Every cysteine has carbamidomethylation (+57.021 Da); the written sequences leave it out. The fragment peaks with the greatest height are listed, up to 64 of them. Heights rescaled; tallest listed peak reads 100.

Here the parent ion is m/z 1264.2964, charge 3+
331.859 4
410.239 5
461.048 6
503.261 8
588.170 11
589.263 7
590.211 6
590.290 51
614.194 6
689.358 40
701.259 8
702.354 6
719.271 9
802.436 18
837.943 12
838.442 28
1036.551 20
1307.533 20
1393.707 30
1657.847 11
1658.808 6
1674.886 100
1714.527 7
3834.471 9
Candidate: ECGSDGICISDLILDVQQLPAIQTQSFIVSNQNK, 0.90
Modifications: only the fixed ones | Monoisotopic mass: 3789.8553 Da | Matched intensity: 80% | Cleavages seen: 9 of 33 | Taxon: Mus musculus | Precursor neutral mass: 3789.867 Da | Order not shown by the fragments: E1-I7, C8-L12, I13-L19, P20-I22, Q23-Q25, S26-F27, N31-K34
Identified fragments: [(1674.886, "y(15)"), (590.290, "y(5)"), (689.358, "y(6)"), (1393.707, "y(12)"), (1036.551, "y(9)"), (1307.533, "b(12)"), (802.436, "y(7)"), (837.943, "y(15)++"), (1657.847, "y(15)-NH3"), (588.170, "b(6)-H2O"), (719.271, "b(7)"), (701.259, "b(7)-H2O"), (503.261, "y(4)"), (410.239, "int(QLPA)")]

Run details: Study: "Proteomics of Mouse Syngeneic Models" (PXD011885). Species of origin: Mus musculus. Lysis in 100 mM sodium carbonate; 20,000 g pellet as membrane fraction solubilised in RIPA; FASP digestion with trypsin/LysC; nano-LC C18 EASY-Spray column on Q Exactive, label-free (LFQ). Conditions of this sample: strain: 4T1; tumor type: breast cancer; extract: membrane-enriched fraction. The protease here was trypsin. Fragment spectra were generated by HCD and measured on Q Exactive.